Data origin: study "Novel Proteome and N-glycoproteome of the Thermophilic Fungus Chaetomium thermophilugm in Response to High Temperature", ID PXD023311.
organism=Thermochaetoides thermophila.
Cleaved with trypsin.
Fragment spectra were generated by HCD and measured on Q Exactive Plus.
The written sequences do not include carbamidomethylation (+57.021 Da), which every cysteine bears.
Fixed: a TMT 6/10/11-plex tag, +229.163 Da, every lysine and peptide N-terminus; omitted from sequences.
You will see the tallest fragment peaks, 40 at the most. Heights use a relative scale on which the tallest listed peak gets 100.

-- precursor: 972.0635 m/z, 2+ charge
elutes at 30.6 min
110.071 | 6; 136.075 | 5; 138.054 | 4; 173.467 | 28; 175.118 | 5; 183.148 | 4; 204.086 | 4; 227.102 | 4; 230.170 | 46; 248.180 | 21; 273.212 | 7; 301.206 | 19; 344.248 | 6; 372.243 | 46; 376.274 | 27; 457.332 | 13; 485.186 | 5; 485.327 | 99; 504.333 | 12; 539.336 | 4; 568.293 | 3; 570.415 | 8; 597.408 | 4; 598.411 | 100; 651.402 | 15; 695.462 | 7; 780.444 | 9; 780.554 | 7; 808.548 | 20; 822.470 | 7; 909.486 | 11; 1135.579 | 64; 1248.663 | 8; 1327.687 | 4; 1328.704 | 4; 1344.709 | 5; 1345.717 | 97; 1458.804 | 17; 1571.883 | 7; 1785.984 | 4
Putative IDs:
* AALLPLPEEEFQK, 0.99
PTMs: only the fixed ones
Share of listed intensity explained: 86%
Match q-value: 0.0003
Organism: Chaetomium thermophilum
Observed mass: 1942.112 Da
Identified fragments: int PE = 227.102, tag ion = 230.170, a(1) = 273.212, b(1) = 301.206, a(2) = 344.248, b(2) = 372.243, y(1) = 376.274, a(3) = 457.332, int PEEE = 485.186, b(3) = 485.327, y(2) = 504.333, y(7)++ = 568.293, a(4) = 570.415, b(4) = 598.411, y(3) = 651.402, b(5) = 695.462, y(4) = 780.444, a(6) = 780.554, b(6) = 808.548, y(5) = 909.486, y(7) = 1135.579, y(8) = 1248.663, y(9) = 1345.717, y(10) = 1458.804, y(11) = 1571.883